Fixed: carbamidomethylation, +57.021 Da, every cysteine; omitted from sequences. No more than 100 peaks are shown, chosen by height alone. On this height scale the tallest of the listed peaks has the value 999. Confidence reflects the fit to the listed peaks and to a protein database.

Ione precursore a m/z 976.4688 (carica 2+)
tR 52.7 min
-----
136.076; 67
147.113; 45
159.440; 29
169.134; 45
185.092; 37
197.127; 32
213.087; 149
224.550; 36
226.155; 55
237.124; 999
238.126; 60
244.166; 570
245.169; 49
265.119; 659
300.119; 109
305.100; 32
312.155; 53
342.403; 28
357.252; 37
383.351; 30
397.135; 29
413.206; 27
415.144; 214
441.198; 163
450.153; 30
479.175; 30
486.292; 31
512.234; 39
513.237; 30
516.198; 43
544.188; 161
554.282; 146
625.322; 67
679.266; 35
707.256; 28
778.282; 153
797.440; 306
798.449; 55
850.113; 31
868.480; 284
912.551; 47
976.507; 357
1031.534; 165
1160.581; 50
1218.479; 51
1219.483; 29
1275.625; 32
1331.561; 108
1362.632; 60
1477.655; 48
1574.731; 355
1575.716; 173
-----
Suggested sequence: TYLPDSDEYAPVDEIPK
Confidence in the match: near certain, 99%
Next best: n/a
Calculated mass: 1950.9099 Da
Precursor mass error: +6.8 ppm
Intensity explained: 79%
Backbone bonds with an ion: 13 of 16
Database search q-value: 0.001
Source protein: Sulfate adenylyltransferase (MET3, A0A8S8ZFK8)
Taxon: Sordaria macrospora
Observed mass: 1950.923 Da
Order not shown by the fragments: T1-Y2, P11-D13
Annotation: immonium Y 136.076 | y1 147.113 | internal PV-CO 169.134 | internal PD-CO 185.092 | internal PV 197.127 | internal PD 213.087 | y2-H2O 226.155 | a2 237.124 | a2 M+1 238.126 | y2 244.166 | y2 M+1 245.169 | b2 265.119 | internal PDS 300.119 | internal PVD 312.155 | y3 357.252 | internal LPDS 413.206 | internal PDSD 415.144 | internal PVDE 441.198 | internal DEYA 479.175 | y4 486.292 | internal PDSDE 544.188 | internal PVDEI 554.282 | internal PDSDEY 707.256 | y7 797.440 | y7 M+1 798.449 | y8 868.480 | y9 1031.534 | y10 1160.581 | y11 1275.625 | y12 1362.632 | y13 1477.655 | y14 1574.731

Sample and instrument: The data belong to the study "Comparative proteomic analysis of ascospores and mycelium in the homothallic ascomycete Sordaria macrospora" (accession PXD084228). The sample was obtained from Sordaria macrospora. The sample: genotype: wild type; medium: SWG medium. Cleavage enzyme: trypsin. The spectra come from Q Exactive HF, and fragmentation was by HCD.